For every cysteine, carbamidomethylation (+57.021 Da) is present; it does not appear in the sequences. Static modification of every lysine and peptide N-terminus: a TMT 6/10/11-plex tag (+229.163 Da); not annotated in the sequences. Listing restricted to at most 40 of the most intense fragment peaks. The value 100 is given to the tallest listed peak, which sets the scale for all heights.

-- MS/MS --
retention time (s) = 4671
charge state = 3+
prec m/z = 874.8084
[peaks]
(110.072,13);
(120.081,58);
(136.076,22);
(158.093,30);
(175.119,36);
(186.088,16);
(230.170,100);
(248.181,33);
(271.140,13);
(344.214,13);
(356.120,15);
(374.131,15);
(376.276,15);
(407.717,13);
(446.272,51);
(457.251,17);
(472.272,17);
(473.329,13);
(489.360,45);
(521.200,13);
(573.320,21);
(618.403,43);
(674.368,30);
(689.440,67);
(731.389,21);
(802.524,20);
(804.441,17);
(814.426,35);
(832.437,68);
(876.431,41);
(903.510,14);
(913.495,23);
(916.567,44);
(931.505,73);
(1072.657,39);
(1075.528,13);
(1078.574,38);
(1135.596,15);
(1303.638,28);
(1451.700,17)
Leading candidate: NQTTGTVFGGGSDVGVNLAEKL
Certainty: almost certain
PTMs: only the fixed ones
Theoretical neutral mass: 2621.4066 Da
Backbone bonds with an ion: 16 of 21
Protein's organism: Synechococcus elongatus
Neutral mass: 2621.403 Da
Residues whose order the peaks leave open: G10-D13, G15-V16, K21-L22
Fragment annotation:
mz,ion
120.081,Imm-F
230.170,tag ion
271.140,internal GVN
344.214,b1
472.272,b2
489.360,y2
573.320,b3
618.403,y3
674.368,b4
689.440,y4
731.389,b5
802.524,y5
804.441,a6
814.426,b6-H2O
832.437,b6
903.510,a7
913.495,b7-H2O
916.567,y6
931.505,b7
1072.657,y8
1078.574,b8
1135.596,b9
1451.700,b13

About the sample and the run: Source species: Synechococcus elongatus PCC 7942 = FACHB-805. Protein pellets digested with trypsin in ammonium bicarbonate/trifluoroethanol after TCEP/iodoacetamide; C18 StageTip cleanup; TMT labelling, pooled, SepPak cleanup; nanoLC C18 125 min gradient; Q Exactive HF-X, top-10 HCD. Sample conditions: strain: PCC 7942. Proteins were digested with trypsin.